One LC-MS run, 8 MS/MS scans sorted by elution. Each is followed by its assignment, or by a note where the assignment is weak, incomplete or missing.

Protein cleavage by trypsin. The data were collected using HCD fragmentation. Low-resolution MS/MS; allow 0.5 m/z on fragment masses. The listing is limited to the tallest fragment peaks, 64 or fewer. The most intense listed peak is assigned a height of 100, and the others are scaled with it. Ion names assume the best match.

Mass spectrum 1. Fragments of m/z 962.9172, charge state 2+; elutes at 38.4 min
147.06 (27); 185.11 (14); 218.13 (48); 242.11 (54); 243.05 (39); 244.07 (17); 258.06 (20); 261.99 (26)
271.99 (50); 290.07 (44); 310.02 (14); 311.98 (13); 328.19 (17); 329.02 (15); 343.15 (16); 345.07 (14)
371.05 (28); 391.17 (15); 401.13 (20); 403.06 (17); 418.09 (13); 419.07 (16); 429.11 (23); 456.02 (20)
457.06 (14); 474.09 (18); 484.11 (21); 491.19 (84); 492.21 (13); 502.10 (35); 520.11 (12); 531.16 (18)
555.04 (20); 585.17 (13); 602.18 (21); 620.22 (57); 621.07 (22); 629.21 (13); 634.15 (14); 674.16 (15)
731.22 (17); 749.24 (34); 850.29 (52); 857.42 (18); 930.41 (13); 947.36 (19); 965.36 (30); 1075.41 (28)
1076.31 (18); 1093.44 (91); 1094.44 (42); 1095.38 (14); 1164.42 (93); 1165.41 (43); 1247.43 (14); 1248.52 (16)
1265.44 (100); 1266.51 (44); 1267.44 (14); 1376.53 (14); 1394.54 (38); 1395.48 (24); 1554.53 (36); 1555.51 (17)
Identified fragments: y1 +K = 147.06, y2 +A = 218.13, y4 +C(+57.02)I = 491.19, y5 +E = 620.22, y6 +E = 749.24, y7 +T = 850.29, y9 +EN = 1093.44, y10 +A = 1164.42, y11 +T = 1265.44, y12 +E = 1394.54, y13 +C(+57.02) = 1554.53, b3 +GAI = 242.11, b4 +E = 371.05, b5 +C(+57.02) = 531.16, y5-H2O = 602.18, y6-H2O = 731.22, y8-NH3 = 947.36, y11-H2O = 1247.43, y11-NH3 = 1248.52, y12-H2O = 1376.53, a4 = 343.15, b10 or y9-H2O = 1075.41, y4 iso1 = 492.21, y5 iso1 = 621.07, y9 iso1 = 1094.44, y10 iso1 = 1165.41, y11 iso1 = 1266.51, y12 iso1 = 1395.48, y13 iso1 = 1555.51
Putative peptide: GAIEC(+57.02)ETAENTEEC(+57.02)IAK
Chance of being right: 0.99
Also possible: nothing close
Formula: C76H125N21O33S2
Precursor mass error: +0.4 ppm
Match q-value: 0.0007
Neutral mass: 1923.820 Da

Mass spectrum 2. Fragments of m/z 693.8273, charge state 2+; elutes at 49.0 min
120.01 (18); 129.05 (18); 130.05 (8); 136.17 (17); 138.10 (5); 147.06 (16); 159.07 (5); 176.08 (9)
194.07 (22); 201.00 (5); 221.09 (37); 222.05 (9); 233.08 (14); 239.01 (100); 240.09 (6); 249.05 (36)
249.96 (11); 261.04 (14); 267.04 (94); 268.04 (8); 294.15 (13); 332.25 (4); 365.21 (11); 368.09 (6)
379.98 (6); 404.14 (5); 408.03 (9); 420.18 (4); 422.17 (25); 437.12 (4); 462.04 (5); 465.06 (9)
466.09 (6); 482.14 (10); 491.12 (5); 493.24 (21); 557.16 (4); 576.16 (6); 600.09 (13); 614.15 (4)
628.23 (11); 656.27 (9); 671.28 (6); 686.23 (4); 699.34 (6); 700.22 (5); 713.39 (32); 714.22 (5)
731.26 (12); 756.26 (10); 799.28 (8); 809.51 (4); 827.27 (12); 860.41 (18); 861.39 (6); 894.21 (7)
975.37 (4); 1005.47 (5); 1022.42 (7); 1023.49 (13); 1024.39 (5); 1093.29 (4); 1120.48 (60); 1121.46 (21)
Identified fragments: y1 +K = 147.06, y2 +F = 294.15, y3 +A = 365.21, y4 +G = 422.17, y5 +A = 493.24, y7 +GY = 713.39, y8 +F = 860.41, y9 +Y = 1023.49, y10 +P = 1120.48, b2 +HE = 267.04, b6 = 731.26, b7 +Y = 894.21, b9 +AG = 1022.42, b10 +A = 1093.29, y1-H2O = 129.05, y4-H2O = 404.14, y9-H2O = 1005.47, b2-H2O = 249.05, a2 = 239.01, y6 or b5-H2O = 656.27, imm(F) = 120.01, imm(Y) = 136.17, y7 iso1 = 714.22, y8 iso1 = 861.39, y9 iso1 = 1024.39, y10 iso1 = 1121.46
Putative peptide: HEPYFGYAGAFK
Chance of being right: 0.99
Also possible: nothing close
Formula: C68H87N15O17
Precursor mass error: -0.3 ppm
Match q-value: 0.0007
Neutral mass: 1385.640 Da

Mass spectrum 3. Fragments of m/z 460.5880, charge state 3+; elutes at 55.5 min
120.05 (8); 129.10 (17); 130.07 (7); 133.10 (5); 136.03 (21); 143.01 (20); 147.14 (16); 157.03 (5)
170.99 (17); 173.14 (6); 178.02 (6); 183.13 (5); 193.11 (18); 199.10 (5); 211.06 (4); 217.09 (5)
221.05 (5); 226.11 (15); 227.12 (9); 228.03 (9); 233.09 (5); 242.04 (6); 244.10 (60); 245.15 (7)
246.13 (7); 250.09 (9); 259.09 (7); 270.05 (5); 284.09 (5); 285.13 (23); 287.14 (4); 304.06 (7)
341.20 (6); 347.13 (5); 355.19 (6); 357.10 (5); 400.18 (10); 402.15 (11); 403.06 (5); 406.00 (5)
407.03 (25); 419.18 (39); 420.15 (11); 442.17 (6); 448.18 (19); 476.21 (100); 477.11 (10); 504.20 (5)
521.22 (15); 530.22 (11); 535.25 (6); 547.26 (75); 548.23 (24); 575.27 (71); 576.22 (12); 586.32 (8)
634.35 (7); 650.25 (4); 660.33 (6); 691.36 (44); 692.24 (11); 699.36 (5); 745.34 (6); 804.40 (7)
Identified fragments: y1 +K = 147.14, y2 +P = 244.10, y4 +NY = 521.22, y5 +L = 634.35, y6 +G = 691.36, y7 +L = 804.40, b2 +RF = 304.06, b3 +D = 419.18, b4 +G = 476.21, b5 +V = 575.27, b7 +LG = 745.34, y2-H2O = 226.11, y4-NH3 = 504.20, b2-NH3 = 287.14, b3-NH3 = 402.15, a4 = 448.18, a5 = 547.26, a1 or y1-H2O = 129.10, imm(F) = 120.05, imm(Y) = 136.03, b3 iso1 = 420.15, b4 iso1 = 477.11, b5 iso1 = 576.22, y6 iso1 = 692.24
Putative peptide: RFDGVLGLNYPK as its M+1 isotope
Chance of being right: 0.99
Also possible: nothing close
Formula: C64H99N17O17
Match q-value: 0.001
Neutral mass: 1378.742 Da (M+1 peak)

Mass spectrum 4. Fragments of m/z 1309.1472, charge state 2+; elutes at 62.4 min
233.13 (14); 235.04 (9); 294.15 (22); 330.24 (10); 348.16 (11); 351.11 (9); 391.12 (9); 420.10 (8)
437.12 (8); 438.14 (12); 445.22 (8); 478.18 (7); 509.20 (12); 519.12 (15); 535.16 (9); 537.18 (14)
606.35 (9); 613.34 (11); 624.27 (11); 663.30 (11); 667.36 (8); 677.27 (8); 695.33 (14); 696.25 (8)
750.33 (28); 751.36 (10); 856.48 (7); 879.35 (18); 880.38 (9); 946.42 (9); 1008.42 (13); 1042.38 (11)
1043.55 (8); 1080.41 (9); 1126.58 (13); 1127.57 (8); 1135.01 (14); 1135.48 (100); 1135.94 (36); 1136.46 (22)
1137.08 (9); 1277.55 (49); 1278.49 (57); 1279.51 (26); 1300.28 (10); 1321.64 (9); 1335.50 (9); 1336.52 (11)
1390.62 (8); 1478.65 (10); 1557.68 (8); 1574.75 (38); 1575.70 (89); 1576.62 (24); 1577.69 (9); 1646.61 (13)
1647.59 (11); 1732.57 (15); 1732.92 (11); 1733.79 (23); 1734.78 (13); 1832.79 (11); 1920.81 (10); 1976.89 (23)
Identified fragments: y3 +YVR = 437.12, y5 +PE = 663.30, y6 +S = 750.33, y7 +E = 879.35, y8 +E = 1008.42, y11 +PTA = 1277.55, y12 +L = 1390.62, y14 +PS = 1574.75, y16 +SA = 1732.92, y22++ = 1135.48, b3 +YPS = 348.16, b4 +P = 445.22, b11 = 1042.38, y3-NH3 = 420.10, y14-NH3 = 1557.68, b3-H2O = 330.24, b6-NH3 = 624.27, b14-H2O = 1321.64, a2 = 233.13, a6 = 613.34, a9 = 856.48, y6 iso1 = 751.36, y7 iso1 = 880.38, b11 iso1 = 1043.55
Putative peptide: YPSPPVGSVSAPSLPTAEESPEYVR as its M+1 isotope
Chance of being right: 0.90
Also possible: nothing close
Formula: C117H178N28O40
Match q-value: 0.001
Neutral mass: 2616.280 Da (M+1 peak)

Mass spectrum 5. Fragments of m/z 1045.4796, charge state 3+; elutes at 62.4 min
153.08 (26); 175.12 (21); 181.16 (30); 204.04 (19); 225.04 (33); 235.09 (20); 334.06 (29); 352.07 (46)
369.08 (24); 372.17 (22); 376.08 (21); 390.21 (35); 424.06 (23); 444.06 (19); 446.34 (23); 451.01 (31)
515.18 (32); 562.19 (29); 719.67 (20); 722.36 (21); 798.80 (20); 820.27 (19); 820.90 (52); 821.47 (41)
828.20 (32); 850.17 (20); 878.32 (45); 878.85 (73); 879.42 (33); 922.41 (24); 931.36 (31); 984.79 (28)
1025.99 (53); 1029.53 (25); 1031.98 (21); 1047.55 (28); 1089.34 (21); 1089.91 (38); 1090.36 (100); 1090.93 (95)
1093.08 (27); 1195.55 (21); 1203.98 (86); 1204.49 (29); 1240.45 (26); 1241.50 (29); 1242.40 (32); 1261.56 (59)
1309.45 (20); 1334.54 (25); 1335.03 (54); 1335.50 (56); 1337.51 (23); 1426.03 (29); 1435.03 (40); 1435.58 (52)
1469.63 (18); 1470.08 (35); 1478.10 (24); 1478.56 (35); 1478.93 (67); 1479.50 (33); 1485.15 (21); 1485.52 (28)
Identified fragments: y1 +R = 175.12, y3 +NT = 390.21, y5 +GD = 562.19, y6 +C(+57.02) = 722.36, y10 = 1240.45, y13++ +RKD = 820.27, y14++ +D = 878.32, y18++ = 1089.91, y22++ = 1334.54, y25++ +STV = 1478.10, b1 +(+43.01)-H = 181.16, b3 +ST = 369.08, b4++ +V = 235.09, b17++ = 1029.53, y3-H2O = 372.17, y11-H2O = 1337.51, y17-H2O++ = 1031.98, a1 = 153.08
Putative peptide: (+43.01)-HSTVFDNLPNPDDRKDYELLC(+57.02)GDNTR
Chance of being right: 0.30
Also possible: something else - 0.70
Neutral mass: 3133.417 Da

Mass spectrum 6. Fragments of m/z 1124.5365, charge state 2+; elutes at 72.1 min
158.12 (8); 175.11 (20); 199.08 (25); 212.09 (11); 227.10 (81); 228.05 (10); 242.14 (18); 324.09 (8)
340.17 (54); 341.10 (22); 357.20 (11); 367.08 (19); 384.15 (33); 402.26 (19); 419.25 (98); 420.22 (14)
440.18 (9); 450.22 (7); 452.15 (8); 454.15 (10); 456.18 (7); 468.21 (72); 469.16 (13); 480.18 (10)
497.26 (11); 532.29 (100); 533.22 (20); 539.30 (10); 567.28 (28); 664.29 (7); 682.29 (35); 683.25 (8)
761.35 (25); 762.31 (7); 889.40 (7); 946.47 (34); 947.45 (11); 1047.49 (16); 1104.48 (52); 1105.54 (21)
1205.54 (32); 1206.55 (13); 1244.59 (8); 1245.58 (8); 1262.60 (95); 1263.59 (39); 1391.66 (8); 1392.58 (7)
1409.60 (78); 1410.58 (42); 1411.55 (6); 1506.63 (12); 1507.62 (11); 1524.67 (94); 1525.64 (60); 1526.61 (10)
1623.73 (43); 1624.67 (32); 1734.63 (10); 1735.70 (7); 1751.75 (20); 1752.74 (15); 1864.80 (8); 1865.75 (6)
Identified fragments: y1 +R = 175.11, y3 +PF = 419.25, y4 +I = 532.29, y7 +GGD = 761.35, y8 +Q = 889.40, y9 +G = 946.47, y10 +T = 1047.49, y11 +G = 1104.48, y12 +T = 1205.54, y13 +G = 1262.60, y14 +F = 1409.60, y15 +D = 1524.67, y16 +V = 1623.73, y17 +Q = 1751.75, y18 +L = 1864.80, b1 +(+43.01)-N = 158.12, b3 +PE = 384.15, b4 +L = 497.26, y3-NH3 = 402.26, y13-H2O = 1244.59, y13-NH3 = 1245.58, y14-H2O = 1391.66, y15-H2O = 1506.63, b3-NH3 = 367.08, b4-NH3 = 480.18, a2 = 227.10, y3 iso1 = 420.22, y4 iso1 = 533.22, y7 iso1 = 762.31, y9 iso1 = 947.45, y11 iso1 = 1105.54, y12 iso1 = 1206.55, y13 iso1 = 1263.59, y14 iso1 = 1410.58, y15 iso1 = 1525.64, y16 iso1 = 1624.67, y17 iso1 = 1752.74, y18 iso1 = 1865.75
Putative peptide: (+43.01)-NPELQVDFGTGTGQGGDIPFR
Chance of being right: 0.35
Also possible: something else - 0.65
Neutral mass: 2247.058 Da

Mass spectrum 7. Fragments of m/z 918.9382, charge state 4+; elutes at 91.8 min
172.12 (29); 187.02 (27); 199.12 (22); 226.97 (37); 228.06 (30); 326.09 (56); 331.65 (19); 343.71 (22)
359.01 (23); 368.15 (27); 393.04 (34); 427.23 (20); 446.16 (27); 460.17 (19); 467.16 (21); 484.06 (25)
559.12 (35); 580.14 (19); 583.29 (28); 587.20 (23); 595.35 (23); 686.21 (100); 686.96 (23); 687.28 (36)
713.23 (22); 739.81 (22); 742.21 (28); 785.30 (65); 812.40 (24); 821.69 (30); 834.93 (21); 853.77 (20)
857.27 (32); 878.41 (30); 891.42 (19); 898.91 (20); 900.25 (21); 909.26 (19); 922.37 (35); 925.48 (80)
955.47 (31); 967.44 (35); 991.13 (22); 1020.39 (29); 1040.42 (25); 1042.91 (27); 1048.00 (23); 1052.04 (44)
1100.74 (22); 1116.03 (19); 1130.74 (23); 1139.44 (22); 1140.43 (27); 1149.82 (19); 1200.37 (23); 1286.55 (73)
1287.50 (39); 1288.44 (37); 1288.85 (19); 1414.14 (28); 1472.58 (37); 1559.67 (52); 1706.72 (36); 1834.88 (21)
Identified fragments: y4 = 484.06, y5 +V = 583.29, y8 +NVE = 925.48, y9 +D = 1040.42, y10 +V = 1139.44, y11 +F = 1286.55, y12 +W = 1472.58, y13 +S = 1559.67, y14 +F = 1706.72, y15 +Q = 1834.88, y16++ +V = 967.44, y30+++ = 1149.82, b2 +PE = 226.97, b3 +V = 326.09, b4 +T = 427.23, b5 +C(+57.02) = 587.20, b6 +V = 686.21, b6++ = 343.71, b7 +V = 785.30, b20++ = 1100.74, y4-NH3 = 467.16, a5 = 559.12, y11 iso1 = 1287.50
Putative peptide: PEVTC(+57.02)VVVDVGQDDPEVQFSWFVDNVEVHTAR
Chance of being right: 0.99
Also possible: nothing close
Formula: C162H242N42O54S
Precursor mass error: +0.9 ppm
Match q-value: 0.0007
Neutral mass: 3671.724 Da

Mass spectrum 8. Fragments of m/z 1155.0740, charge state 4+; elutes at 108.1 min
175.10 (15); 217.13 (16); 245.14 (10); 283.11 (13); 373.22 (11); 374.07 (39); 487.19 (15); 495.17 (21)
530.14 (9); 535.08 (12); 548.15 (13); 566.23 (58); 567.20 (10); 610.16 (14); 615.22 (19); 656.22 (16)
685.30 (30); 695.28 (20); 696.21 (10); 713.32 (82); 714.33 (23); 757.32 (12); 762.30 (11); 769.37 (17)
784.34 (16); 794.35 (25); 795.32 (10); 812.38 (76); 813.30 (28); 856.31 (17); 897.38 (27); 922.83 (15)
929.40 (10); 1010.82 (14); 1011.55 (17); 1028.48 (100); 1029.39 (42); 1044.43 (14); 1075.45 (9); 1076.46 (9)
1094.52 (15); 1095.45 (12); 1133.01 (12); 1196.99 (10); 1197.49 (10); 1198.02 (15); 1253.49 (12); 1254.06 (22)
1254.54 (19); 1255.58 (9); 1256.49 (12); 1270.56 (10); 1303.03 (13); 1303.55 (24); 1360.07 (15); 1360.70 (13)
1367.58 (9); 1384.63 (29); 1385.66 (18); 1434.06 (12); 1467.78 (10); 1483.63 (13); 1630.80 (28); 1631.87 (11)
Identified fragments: y1 +R = 175.10, y4 +FAH = 530.14, y8 = 1028.48, y18++ = 1133.01, y19++ +E = 1198.02, y20++ +L = 1254.06, y21++ +V = 1303.55, y22++ +L = 1360.07, y23++ +F = 1434.06, y11-H2O = 1367.58, y12-NH3 = 1467.78, y16++ or y8-NH3 = 1011.55, y8 iso1 = 1029.39
Putative peptide: VRTDAFM(+15.99)PGQSFELRFLVLENEYQVFVNS(+27.99)KPIC(+57.02)QFAHR
Chance of being right: 0.20
Also possible: VRTDAFMP(+15.99)GQSFELRFLVLENEYQVFVNS(+27.99)KPIC(+57.02)QFAHR - 0.10; something else - 0.70
Neutral mass: 4616.267 Da